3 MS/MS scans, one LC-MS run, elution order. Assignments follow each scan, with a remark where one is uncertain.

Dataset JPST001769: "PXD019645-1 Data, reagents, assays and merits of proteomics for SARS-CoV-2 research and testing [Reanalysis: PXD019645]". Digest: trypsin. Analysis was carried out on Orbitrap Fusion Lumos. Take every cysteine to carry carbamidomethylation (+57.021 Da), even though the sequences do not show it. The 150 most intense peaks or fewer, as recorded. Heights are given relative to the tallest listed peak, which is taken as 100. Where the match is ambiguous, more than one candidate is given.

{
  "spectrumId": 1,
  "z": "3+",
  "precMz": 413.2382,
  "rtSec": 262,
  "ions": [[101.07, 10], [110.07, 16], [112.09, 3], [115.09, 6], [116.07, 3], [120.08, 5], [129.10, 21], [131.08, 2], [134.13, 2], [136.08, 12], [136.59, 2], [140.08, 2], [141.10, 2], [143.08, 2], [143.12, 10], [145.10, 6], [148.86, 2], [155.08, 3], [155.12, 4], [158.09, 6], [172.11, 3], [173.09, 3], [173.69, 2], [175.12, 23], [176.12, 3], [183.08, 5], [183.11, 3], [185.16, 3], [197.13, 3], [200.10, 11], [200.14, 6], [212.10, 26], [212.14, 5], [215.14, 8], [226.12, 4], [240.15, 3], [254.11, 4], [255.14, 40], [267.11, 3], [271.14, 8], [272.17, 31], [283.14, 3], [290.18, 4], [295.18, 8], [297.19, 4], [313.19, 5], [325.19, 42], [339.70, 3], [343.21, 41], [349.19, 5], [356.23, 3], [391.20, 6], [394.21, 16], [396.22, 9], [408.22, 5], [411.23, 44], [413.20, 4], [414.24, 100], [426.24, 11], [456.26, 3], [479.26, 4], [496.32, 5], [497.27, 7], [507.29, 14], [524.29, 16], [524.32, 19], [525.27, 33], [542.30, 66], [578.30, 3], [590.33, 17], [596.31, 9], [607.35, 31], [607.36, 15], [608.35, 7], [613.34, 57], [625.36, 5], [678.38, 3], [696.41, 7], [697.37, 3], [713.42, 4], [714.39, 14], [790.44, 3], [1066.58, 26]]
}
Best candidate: KAPNLTAQAAPR
Probability correct: 99%
Alternatives: none found
Modifications: none
Peak assignments:
175.12 y_1
272.17 y_2
136.59 y_2 2+
343.21 y_3
172.11 y_3 2+
542.30 y_5
613.34 y_6
714.39 y_7
200.14 b_2
297.19 b_3
411.23 b_4
524.32 b_5
625.36 b_6
313.19 b_6 2+
696.41 b_7
158.09 y_1-NH3
255.14 y_2-NH3
525.27 y_5-NH3
596.31 y_6-NH3
349.19 y_7-NH3 2+
183.11 b_2-NH3
394.21 b_4-NH3
507.29 b_5-NH3
607.35 b_6-H2O
608.35 b_6-NH3
678.38 b_7-H2O
339.70 b_7-H2O 2+
496.32 a_5
115.09 int(AA-CO)
143.08 int(AA)
145.10 int(TA-CO)
155.08 int(TA-H2O)
173.09 int(TA)
197.13 int(LT-H2O)
200.10 int(AQ)
212.10 int(PN)
215.14 int(LT)
271.14 int(AQA)
283.14 int(APN)
325.19 int(PNL)
396.22 int(APNL)
426.24 int(PNLT)
497.27 int(PNLTA)
101.07 imm. Q
112.09 imm. R-NH3
176.12 y_1 isotope

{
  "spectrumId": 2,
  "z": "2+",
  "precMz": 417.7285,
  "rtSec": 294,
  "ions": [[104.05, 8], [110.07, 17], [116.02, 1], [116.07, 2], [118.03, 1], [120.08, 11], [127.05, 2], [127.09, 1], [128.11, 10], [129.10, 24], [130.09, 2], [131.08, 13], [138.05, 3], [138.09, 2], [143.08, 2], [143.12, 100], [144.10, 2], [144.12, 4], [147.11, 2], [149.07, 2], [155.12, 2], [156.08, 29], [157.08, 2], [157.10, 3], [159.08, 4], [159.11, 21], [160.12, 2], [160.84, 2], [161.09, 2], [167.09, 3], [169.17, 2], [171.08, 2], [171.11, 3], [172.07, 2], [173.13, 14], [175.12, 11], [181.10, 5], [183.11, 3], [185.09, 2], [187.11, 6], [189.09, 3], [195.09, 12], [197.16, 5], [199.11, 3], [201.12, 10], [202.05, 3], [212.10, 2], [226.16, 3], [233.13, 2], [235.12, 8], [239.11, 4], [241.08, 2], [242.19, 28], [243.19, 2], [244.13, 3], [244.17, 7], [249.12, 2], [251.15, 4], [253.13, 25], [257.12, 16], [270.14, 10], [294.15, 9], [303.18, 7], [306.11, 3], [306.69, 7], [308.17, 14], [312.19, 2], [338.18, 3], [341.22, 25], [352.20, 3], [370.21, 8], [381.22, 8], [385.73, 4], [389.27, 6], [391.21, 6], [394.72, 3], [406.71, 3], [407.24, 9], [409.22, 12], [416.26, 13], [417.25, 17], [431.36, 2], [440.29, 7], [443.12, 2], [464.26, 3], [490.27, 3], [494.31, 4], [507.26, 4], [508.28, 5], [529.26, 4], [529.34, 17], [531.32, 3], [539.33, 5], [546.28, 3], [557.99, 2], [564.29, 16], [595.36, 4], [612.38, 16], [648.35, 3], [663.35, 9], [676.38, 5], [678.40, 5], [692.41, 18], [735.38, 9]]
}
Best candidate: SAM(ox)ILQR
Probability correct: 45%
Alternatives: SAM(ox)LLQR (45%)
I/L variants: identical fragment masses.
Peak assignments (top candidate):
175.12 y_1
303.18 y_2
529.34 y_4
676.38 y_5
159.08 b_2
306.11 b_3
612.38 y_5-CH4SO
131.08 a_2
385.73 parent-CH4SO 2+
409.22 parent-NH3 2+
104.05 imm. M

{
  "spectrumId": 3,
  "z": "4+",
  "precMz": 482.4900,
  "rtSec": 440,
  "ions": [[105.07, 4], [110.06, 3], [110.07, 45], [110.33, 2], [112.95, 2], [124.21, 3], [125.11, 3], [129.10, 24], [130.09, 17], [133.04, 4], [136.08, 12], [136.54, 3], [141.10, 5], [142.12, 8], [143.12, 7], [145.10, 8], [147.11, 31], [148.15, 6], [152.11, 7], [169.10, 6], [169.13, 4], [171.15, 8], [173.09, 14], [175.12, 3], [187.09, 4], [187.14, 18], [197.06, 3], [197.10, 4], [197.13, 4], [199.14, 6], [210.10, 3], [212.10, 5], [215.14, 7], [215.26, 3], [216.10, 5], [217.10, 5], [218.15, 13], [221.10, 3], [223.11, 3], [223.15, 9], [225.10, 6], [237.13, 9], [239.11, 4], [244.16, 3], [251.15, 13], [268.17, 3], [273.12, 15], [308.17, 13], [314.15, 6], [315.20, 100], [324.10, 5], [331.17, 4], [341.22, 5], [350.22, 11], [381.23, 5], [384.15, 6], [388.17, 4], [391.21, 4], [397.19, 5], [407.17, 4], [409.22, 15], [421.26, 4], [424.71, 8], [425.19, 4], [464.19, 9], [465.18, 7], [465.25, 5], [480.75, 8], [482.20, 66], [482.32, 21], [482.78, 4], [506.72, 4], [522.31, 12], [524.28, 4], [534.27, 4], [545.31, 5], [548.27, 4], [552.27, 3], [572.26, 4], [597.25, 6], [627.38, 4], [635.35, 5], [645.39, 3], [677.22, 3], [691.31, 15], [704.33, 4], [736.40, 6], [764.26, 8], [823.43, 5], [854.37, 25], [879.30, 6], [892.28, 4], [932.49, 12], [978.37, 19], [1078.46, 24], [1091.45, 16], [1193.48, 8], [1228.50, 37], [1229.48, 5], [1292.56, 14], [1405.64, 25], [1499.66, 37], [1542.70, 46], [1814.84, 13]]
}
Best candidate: LTAVHLVDSHYCTDPAK
Probability correct: 99%
Alternatives: none found
Modifications: only the fixed ones
Peak assignments:
147.11 y_1
218.15 y_2
315.20 y_3
691.31 y_6
854.37 y_7
1078.46 y_9
1193.48 y_10
597.25 y_10 2+
1292.56 y_11
1405.64 y_12
1542.70 y_13
215.14 b_2
522.31 b_5
129.10 y_1-H2O
130.09 y_1-NH3
197.13 b_2-H2O
268.17 b_3-H2O
187.14 a_2
141.10 int(PA-CO)
145.10 int(TA-CO)
169.10 int(PA)
173.09 int(TA)
197.10 int(SH-CO)
223.15 int(HL-CO)
225.10 int(SH)
237.13 int(VH)
251.15 int(HL)
308.17 int(AVH)
324.10 int(YC)
350.22 int(VHL)
409.22 int(TAVH)
421.26 int(AVHL)
110.07 imm. H
133.04 imm. C(cam)
136.08 imm. Y